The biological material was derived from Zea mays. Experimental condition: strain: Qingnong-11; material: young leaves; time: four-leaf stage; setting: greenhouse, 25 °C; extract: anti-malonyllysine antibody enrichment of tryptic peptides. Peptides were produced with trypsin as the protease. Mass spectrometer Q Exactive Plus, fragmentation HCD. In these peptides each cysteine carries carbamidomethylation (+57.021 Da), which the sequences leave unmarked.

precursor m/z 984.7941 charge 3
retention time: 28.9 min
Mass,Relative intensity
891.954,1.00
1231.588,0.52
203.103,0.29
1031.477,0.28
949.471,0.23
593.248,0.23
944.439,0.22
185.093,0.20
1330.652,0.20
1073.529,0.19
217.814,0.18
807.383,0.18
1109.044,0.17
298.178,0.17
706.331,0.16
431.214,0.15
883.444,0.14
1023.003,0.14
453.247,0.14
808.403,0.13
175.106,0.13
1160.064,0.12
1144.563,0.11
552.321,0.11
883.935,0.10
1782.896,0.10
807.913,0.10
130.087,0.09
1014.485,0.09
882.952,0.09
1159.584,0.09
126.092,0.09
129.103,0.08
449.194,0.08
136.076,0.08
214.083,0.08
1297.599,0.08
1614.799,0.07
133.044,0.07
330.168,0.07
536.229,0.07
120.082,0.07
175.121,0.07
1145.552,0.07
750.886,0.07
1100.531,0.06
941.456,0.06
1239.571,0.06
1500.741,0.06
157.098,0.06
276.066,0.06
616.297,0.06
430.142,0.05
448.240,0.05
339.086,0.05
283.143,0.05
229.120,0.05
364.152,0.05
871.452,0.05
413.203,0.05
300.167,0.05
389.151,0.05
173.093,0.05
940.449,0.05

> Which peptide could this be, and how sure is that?
- TTLDCTATFDPANK(mal)VSLSHTLGSGGCR (prob. 99%)

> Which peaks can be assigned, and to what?
imm(F) = 120.08, imm(C(cam)) = 133.04, int(TA) = 173.09, a2 = 175.11, y1 = 175.12, b2-H2O = 185.09, b2 = 203.10, int(LD) = 229.12, int(DC) = 276.07, int(PAN) = 283.14, b3-H2O = 298.18, int(TLD) = 330.17, int(TFD) = 364.15, int(LDC) = 389.15, b4-H2O = 413.20, b4 = 431.21, y4 = 449.19, y5 = 536.23, y6 = 593.25, y12(2+) = 616.30, y7 = 706.33, y8 = 807.38, y9 = 944.44, y10 = 1031.48, y11 = 1144.56, y11+i = 1145.55, y12 = 1231.59, y13 = 1330.65